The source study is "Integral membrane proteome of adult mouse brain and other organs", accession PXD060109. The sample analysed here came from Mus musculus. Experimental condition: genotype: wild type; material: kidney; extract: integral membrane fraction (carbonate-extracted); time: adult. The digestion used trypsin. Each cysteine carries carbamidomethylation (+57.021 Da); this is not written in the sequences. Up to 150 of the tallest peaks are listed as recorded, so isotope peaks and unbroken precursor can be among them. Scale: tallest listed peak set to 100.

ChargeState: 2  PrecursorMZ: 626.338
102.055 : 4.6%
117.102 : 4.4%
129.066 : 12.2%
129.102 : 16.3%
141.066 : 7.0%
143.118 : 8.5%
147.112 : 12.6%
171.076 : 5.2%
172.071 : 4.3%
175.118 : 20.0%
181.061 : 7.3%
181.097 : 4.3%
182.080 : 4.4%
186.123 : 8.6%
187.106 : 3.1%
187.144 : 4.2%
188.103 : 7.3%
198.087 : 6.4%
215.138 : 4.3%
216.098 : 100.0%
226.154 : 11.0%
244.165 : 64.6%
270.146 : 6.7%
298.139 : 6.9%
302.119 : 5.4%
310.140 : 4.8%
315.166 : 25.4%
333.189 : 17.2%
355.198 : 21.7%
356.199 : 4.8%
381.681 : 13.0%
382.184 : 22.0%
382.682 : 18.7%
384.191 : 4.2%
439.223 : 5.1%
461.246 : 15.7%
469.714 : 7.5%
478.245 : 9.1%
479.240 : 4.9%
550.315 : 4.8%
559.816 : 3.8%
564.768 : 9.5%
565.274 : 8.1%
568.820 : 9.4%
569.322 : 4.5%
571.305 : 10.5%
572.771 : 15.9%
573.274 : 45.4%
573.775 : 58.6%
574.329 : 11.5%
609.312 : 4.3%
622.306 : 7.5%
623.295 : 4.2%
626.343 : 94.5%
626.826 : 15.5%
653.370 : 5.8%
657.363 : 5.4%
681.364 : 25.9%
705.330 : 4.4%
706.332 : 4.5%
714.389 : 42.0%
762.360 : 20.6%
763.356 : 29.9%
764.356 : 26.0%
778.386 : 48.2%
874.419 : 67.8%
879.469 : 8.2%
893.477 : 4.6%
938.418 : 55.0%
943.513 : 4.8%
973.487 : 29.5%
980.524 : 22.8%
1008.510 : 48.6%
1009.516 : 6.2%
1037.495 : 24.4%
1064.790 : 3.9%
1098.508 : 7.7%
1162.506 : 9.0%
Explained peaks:
m/z 147.112: y1 +K
m/z 244.165: y2 +P
m/z 571.305: y5 +PTE
m/z 980.524: y9
m/z 568.820: y10^2+ +R
m/z 681.364: b6
m/z 879.469: b8 +PT
m/z 1008.510: b9 +E
m/z 129.102: y1-18
m/z 226.154: y2-18
m/z 355.198: y3-18
m/z 559.816: y10-18^2+
m/z 382.184: b3-18
m/z 653.370: a6
m/z 356.199: internal RQA
m/z 102.055: imm. E
m/z 569.322: y10^2+ isotope
m/z 1009.516: b9 isotope
First choice: DRQAPLPTEPK (99%)
Explained intensity: 23% | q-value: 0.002 | Taxon: Mus musculus | Observed mass: 1250.661 Da | Order taken from the database: Q3-L6, P7-T8
Likely also present: TNVCGM[+15.9949]IQGTR, charge 2, m/z 626.79; its peaks: y1 175.118, b2 216.098, b3 315.166, y4 461.246, y5 574.329, y7 778.386, y8 938.418